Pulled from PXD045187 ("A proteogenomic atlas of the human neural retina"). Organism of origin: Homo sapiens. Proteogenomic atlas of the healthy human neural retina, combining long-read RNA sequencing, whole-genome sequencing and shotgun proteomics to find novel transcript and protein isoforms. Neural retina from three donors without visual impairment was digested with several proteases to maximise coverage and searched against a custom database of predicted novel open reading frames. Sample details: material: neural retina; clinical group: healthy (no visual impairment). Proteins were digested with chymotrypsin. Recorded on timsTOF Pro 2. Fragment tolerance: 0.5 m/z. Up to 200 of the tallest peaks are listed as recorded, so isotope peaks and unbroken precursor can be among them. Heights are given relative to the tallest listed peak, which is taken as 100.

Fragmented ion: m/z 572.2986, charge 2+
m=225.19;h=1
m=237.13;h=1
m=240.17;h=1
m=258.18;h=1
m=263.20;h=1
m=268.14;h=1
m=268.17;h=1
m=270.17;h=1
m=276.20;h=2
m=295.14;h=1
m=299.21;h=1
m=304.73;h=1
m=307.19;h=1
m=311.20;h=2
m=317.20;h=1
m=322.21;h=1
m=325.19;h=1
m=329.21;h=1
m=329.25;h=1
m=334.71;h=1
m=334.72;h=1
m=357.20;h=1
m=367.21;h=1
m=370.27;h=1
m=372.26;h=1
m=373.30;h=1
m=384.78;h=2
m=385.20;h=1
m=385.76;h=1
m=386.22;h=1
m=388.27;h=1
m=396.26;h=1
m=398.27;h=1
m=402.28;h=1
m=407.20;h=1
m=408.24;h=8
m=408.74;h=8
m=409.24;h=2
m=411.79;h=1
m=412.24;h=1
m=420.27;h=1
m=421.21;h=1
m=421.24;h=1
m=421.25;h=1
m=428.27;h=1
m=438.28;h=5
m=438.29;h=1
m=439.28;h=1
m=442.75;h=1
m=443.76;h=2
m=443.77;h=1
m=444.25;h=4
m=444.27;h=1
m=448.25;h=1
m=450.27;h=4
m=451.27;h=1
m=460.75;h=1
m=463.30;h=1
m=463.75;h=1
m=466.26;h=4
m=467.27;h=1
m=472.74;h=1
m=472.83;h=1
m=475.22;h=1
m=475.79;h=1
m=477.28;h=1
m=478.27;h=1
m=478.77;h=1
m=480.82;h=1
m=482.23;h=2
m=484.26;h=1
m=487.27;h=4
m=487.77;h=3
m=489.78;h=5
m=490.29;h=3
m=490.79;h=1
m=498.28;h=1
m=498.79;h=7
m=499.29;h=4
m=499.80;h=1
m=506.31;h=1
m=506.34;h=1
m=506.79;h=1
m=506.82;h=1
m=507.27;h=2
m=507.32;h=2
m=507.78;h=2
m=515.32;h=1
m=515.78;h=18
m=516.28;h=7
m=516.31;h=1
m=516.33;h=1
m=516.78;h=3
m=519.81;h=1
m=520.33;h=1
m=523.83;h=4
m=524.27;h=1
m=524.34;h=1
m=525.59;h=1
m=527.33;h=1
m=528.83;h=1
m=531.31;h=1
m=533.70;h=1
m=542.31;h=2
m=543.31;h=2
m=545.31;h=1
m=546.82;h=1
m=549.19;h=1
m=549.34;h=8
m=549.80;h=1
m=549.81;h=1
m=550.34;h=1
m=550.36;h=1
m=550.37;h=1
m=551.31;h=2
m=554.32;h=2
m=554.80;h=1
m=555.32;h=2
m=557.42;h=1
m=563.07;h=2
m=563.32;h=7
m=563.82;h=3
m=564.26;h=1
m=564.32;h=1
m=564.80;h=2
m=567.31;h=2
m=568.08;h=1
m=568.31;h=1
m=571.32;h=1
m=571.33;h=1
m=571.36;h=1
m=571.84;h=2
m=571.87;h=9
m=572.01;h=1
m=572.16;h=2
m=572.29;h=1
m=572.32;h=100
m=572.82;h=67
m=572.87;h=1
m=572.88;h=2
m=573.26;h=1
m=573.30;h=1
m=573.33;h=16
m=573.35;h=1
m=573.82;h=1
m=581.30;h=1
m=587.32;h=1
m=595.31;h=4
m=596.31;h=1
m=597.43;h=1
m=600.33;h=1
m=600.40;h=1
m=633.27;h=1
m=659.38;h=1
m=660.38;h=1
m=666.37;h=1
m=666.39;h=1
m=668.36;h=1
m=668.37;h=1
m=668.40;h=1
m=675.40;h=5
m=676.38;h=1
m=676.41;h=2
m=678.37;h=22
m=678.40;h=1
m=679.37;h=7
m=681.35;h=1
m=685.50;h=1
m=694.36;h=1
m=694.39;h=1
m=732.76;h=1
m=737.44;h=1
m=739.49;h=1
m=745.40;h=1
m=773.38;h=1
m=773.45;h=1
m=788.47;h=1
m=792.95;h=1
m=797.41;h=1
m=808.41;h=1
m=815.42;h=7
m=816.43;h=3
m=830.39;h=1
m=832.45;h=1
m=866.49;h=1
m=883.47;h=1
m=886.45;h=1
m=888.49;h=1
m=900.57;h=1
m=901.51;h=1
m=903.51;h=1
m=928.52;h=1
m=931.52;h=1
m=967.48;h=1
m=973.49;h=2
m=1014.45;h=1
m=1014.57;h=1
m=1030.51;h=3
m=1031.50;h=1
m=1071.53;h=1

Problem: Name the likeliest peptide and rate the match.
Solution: LGSAHEVQRF
Match confidence: 0.99

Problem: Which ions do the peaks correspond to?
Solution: 240.17 [b3-H2O], 258.18 [b3], 311.20 [b4-H2O], 322.21 [y2], 329.21 [b4], 408.24 [y6²⁺], 438.28 [a5], 448.25 [b5-H2O], 450.27 [y3], 451.27 [y3+i], 466.26 [b5], 467.27 [b5+i], 487.27 [y8²⁺], 489.78 [b9²⁺], 515.78 [y9²⁺], 549.34 [y4], 563.32 [parent-H2O²⁺], 567.31 [a6], 595.31 [b6], 596.31 [b6+i], 678.37 [y5], 694.39 [b7], 815.42 [y6], 816.43 [y6+i], 886.45 [y7], 973.49 [y8], 1030.51 [y9], 1031.50 [y9+i]

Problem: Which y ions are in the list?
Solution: y2, y3, y4, y5, y6, y7, y8 and y9.

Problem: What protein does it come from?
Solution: Spectrin alpha chain, non-erythrocytic 1 (SPTAN1, Q13813), residues 1229 to 1238.

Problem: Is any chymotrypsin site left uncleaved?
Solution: 1, after L1.

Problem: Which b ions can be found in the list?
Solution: b3, b4, b5, b6, b7 and b9.